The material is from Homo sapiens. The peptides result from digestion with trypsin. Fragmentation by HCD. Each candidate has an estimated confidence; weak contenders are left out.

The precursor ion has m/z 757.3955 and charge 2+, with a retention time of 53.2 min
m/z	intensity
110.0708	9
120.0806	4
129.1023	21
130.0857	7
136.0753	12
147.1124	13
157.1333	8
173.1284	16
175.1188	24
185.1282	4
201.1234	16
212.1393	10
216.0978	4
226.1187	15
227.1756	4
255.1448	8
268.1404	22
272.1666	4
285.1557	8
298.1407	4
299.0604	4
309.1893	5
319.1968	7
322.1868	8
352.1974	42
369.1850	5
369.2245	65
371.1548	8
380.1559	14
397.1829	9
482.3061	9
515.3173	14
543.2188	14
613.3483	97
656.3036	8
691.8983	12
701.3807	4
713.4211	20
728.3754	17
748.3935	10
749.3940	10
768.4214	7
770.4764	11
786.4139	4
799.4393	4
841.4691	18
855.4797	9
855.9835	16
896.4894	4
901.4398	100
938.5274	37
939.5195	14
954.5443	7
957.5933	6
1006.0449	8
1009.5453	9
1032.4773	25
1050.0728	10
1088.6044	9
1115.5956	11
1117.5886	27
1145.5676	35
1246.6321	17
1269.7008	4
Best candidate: [-17.0265]-QREYLLDMIPPR
Assignment confidence: 99%
Competing matches: -
PTMs: cyclisation to pyroglutamate on the N-terminus
Theoretical neutral mass: 1512.7759 Da
Precursor error: +0.4 ppm
Share of listed intensity explained: 54%
Cleavages seen: 8 of 11
Observed mass: 1512.776 Da
Assignments: 901.4398 [b7] | 613.3483 [y5] | 369.2245 [y3] | 352.1974 [y3-NH3] | 1145.5676 [b9] | 1032.4773 [b8] | 175.1188 [y1] | 268.1404 [b2] | 728.3754 [y6] | 543.2188 [b4-NH3] | 380.1559 [b3-NH3] | 136.0753 [imm(Y)] | 748.3935 [prec-H2O²⁺] | 482.3061 [y4] | 397.1829 [b3] | 255.1448 [y2-NH3] | 656.3036 [b5-NH3] | 954.5443 [y8] | 369.1850 [a3] | 227.1756 [internal-LL] | 786.4139 [b6]